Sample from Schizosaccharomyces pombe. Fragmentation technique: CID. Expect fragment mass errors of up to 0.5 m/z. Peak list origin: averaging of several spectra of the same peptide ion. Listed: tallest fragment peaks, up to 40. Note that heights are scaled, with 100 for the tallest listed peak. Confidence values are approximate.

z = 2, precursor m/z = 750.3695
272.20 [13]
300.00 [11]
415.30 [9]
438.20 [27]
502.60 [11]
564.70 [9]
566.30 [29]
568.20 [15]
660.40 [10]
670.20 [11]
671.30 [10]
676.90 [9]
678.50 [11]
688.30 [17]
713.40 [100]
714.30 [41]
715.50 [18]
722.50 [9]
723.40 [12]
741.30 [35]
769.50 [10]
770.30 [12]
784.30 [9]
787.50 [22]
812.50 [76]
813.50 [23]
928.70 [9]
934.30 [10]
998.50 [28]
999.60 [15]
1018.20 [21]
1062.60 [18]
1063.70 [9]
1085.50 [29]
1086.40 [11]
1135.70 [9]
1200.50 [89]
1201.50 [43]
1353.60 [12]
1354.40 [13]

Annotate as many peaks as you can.
272.20 is a2; 415.30 is b3; 438.20 is y3; 566.30 is y4; 670.20 is b5-18; 688.30 is b5; 713.40 is y5; 714.30 is y5+i; 741.30 is parent-18^2; 787.50 is b6; 812.50 is y6; 813.50 is y6+i; 934.30 is b7; 998.50 is y7; 999.60 is y7+i; 1062.60 is b8; 1063.70 is b8+i; 1085.50 is y8; 1086.40 is y8+i; 1200.50 is y9; 1201.50 is y9+i; 1353.60 is b10

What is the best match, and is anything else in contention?
WLDSWVFQYQK
ID confidence: 99%

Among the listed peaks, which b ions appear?
b3, b5, b6, b7, b8 and b10.